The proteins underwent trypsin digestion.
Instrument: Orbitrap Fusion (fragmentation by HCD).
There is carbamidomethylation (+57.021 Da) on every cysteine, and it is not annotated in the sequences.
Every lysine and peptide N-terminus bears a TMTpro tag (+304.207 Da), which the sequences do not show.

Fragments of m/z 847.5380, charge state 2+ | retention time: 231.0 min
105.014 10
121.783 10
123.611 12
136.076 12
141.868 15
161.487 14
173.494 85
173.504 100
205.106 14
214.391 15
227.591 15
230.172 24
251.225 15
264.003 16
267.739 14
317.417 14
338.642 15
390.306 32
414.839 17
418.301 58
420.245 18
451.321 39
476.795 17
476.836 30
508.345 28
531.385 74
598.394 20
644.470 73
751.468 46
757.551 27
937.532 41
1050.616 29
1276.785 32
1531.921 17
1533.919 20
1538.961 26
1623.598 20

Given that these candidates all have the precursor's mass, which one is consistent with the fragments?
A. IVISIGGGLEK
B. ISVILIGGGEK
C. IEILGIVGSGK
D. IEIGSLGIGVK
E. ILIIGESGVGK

E, sequence ILIIGESGVGK.

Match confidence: 0.99
Assigned peaks: 451.321 y1, 508.345 y2, 751.468 y5, 937.532 y7, 1050.616 y8, 1276.785 y10, 418.301 b1, 531.385 b2, 644.470 b3, 757.551 b4, 390.306 a1